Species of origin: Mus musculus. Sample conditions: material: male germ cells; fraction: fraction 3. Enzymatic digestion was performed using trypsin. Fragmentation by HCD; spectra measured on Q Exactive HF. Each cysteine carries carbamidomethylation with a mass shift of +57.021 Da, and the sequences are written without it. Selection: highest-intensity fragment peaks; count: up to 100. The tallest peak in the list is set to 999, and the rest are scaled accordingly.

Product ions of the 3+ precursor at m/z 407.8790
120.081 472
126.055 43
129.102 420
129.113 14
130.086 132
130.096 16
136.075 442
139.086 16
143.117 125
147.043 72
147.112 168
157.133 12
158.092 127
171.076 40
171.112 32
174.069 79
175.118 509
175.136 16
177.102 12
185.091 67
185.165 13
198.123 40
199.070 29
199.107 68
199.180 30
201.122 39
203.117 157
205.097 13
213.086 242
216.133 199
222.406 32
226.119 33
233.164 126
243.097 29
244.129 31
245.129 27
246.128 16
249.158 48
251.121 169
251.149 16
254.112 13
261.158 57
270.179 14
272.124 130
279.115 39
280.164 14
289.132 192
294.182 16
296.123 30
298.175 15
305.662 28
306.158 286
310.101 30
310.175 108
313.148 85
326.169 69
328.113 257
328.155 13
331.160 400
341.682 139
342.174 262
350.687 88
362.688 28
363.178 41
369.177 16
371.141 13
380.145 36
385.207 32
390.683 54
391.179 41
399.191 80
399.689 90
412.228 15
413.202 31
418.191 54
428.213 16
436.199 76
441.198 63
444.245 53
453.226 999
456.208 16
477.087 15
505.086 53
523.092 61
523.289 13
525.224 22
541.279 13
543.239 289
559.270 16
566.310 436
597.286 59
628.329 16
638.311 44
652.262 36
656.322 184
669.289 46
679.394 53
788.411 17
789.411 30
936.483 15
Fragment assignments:
175.118 → y1+
306.158 → y2+
453.226 → y3+
566.310 → y4+
679.394 → y5+
216.133 → b2+
331.160 → b3+
428.213 → b4+
543.239 → b5+
272.124 → b5++
656.322 → b6+
385.207 → b7++
158.092 → y1-NH3+
289.132 → y2-NH3+
436.199 → y3-NH3+
198.123 → b2-H2O+
199.107 → b2-NH3+
313.148 → b3-H2O+
525.224 → b5-H2O+
638.311 → b6-H2O+
628.329 → a6+
185.091 → int. DP-CO
213.086 → int. DP
233.164 → int. LF-CO
244.129 → int. KD
251.121 → int. FM-CO
261.158 → int. LF
279.115 → int. FM
326.169 → int. PDI
328.113 → int. DPD
441.198 → int. DPDI
456.208 → int. KDPD
120.081 → imm. F
129.113 → imm. R
Candidates, best first:
* SKDPDILFMR (99%)
Mods: none; Theoretical neutral mass: 1220.6223 Da; Cleavages seen: 8 of 9; Measured neutral mass: 1220.615 Da